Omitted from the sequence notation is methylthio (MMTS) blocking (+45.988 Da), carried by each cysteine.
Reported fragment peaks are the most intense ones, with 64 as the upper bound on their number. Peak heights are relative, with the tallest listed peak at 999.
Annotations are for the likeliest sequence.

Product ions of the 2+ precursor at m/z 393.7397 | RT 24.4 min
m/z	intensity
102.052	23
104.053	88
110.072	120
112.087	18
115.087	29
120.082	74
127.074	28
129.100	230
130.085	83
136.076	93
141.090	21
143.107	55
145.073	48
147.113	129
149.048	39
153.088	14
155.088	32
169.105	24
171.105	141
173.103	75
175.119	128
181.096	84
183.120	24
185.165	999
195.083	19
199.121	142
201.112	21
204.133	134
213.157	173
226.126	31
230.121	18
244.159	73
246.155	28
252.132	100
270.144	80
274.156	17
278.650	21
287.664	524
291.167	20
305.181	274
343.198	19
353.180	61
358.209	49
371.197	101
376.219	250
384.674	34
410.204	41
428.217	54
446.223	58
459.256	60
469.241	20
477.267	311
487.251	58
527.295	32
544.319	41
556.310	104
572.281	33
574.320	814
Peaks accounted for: 130.085 y1-NH3 | 147.113 y1 | 185.165 a2 | 204.133 y2 | 213.157 b2 | 252.132 int(PTA-H2O) | 270.144 int(PTA) | 287.664 y6^2 | 305.181 y3 | 358.209 y4-H2O | 376.219 y4 | 428.217 int(PTATG) | 459.256 y5-H2O | 477.267 y5 | 556.310 y6-H2O | 574.320 y6
Ranked matches:
#1 VIPTATGK (very high)
PTMs: none
Precursor mass error: +0.2 ppm
Matched intensity: 65%
Backbone bonds with an ion: 6 of 7
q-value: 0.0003
From protein: Delta(14)-sterol reductase LBR (LBR, P23913)
Taxon: Gallus gallus
Measured neutral mass: 785.465 Da

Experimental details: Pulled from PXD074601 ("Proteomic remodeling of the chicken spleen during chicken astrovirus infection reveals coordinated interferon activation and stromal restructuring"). Sample source (organism): Gallus gallus. Sample conditions: strain: specific-pathogen-free White Leghorn; material: spleen; time: 4 days post-infection. The enzyme used for digestion was trypsin. Spectrometer: Q Exactive.